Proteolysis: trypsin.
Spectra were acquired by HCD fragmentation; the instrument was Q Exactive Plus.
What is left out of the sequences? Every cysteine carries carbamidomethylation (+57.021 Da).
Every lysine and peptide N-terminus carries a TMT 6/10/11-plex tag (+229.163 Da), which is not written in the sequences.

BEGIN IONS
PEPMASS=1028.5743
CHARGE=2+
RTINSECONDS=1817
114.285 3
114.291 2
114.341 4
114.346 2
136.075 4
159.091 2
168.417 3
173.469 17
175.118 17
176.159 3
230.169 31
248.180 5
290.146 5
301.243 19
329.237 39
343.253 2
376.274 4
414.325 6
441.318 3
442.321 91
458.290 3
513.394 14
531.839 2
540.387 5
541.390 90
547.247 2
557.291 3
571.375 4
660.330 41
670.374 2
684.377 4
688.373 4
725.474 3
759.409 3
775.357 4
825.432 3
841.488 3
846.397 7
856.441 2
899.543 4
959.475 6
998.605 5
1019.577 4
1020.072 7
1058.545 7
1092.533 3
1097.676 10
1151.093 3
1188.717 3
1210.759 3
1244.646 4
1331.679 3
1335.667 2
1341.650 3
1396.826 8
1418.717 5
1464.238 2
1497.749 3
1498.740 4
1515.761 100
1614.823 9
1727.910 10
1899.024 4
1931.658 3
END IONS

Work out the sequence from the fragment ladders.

A neutral mass of 2055.134 Da follows from the precursor at m/z 1028.5743 with charge 2+.

y-ion ladder, read starting at the C-terminus, from H2O plus a proton (19.018):
y1 175.118: +156.100 = R
y2 290.146: +115.028 = D
y4 547.247: +257.101 = a gap consistent with A + W, or C(+57.02) + P, or E + Q
y5 660.330: +113.083 = L/I
y6 775.357: +115.027 = D
y7 846.397: +71.040 = A
y8 959.475: +113.078 = L/I
y9 1058.545: +99.070 = V
y11 1244.646: +186.101 = a gap consistent with S + V
y12 1331.679: +87.033 = S
y13 1418.717: +87.038 = S
y14 1515.761: +97.044 = P
y15 1614.823: +99.062 = V
y16 1727.910: +113.087 = L/I
Going from the last y ion to the whole peptide (MH+): 328.23 = V with the terminal +229.16

b fragments, read from the N-terminus, starting with one proton (1.007):
b1 329.237: +328.230 = V with the terminal +229.16
b2 442.321: +113.084 = L/I
b3 541.390: +99.069 = V
b5 725.474: +184.084 = a gap consistent with P + S
b7 899.543: +174.069 = a mass that would fit S + S
b8 998.605: +99.062 = V
b9 1097.676: +99.071 = V
b10 1210.759: +113.083 = L/I
b 1396.826: +186.067 = a gap consistent with W, or A + D, or E + G

The complement of y 1244.646 lies 87.04 from b 899.543: S

Combined: VLVPSSSVVLADL{257.101}DR. These steps give only the mass of each gap. Each L may be isoleucine.

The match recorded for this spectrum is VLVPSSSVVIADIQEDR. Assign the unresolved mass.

257.101 = QE (calculated 257.101)
Total: 2055.141 Da calculated, 2055.134 Da from the precursor.

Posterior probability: 0.99
Assignments:
  175.118 y1
  290.146 y2
  547.247 y4
  660.330 y5
  775.357 y6
  846.397 y7
  959.475 y8
  1058.545 y9
  1244.646 y11
  1331.679 y12
  1418.717 y13
  1515.761 y14
  1614.823 y15
  1727.910 y16
  329.237 b1
  442.321 b2
  541.390 b3
  725.474 b5
  899.543 b7
  998.605 b8
  1097.676 b9
  1210.759 b10
  1396.826 b12
  1497.749 y14-H2O
  1498.740 y14-NH3
  301.243 a1
  414.325 a2
  513.394 a3
  1019.577 p-H2O++
  1020.072 p-NH3++
  557.291 int. PSSSVV
  230.169 whole tag